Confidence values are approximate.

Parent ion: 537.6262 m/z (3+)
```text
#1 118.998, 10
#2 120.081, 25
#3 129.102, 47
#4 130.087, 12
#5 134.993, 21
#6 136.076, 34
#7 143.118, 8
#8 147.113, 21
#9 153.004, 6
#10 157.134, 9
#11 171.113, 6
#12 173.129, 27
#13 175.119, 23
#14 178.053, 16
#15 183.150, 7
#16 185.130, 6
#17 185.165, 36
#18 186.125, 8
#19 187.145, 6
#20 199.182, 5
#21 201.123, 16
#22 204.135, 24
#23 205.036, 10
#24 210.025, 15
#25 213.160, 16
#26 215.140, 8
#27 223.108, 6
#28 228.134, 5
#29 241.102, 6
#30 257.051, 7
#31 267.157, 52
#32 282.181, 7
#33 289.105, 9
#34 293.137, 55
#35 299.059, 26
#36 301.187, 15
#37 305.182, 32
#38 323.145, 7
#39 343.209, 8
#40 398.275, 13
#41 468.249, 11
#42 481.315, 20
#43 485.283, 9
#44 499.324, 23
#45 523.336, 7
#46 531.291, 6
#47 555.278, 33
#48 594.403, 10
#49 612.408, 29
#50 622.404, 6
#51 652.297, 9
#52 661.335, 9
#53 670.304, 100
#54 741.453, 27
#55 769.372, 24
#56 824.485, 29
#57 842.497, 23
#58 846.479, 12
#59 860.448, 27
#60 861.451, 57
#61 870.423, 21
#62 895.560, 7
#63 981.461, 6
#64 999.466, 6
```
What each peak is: 147.113 [y1 +K] | 204.135 [y2 +G] | 305.182 [y3 +T] | 468.249 [y4 +Y] | 555.278 [y5 +S] | 670.304 [y6 +D] | 769.372 [y7 +V] | 870.423 [y8 +T] | 999.466 [y9 +E] | 186.125 [b2 +KG] | 398.275 [b4 +LV] | 499.324 [b5 +T] | 612.408 [b6 +L] | 741.453 [b7 +E] | 842.497 [b8 +T] | 129.102 [y1-H2O] | 130.087 [y1-NH3] | 652.297 [y6-H2O] | 981.461 [y9-H2O] | 282.181 [b3-NH3] | 481.315 [b5-H2O] | 594.403 [b6-H2O] | 824.485 [b8-H2O] | 143.118 [int GL-CO] | 171.113 [int GL] | 173.129 [int VT-CO] | 185.165 [int LV-CO] | 187.145 [int TL-CO] | 201.123 [int VT] | 213.160 [int LV] | 215.140 [int TL] | 136.076 [imm. Y]
Call: KGLVTLETVDSYTGK
Reliability: 99%
Formula: C71H119N17O25; Monoisotopic mass: 1609.8563 Da; Error: +0.3 ppm; Intensity explained: 59%; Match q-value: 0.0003; From protein: Probable metalloprotease ARX1 (ARX1, Q03862); Observed mass: 1609.857 Da; Residues the ladder does not order: K1-G2, L3-V4

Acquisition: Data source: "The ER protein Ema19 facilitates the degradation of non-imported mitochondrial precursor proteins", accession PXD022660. Organisms in this study: Chlamydomonas reinhardtii and Saccharomyces cerevisiae. Digestion enzyme: trypsin. The instrument in this experiment was Q Exactive HF. Fragments with a clear isotope pattern were recalculated as singly charged ions.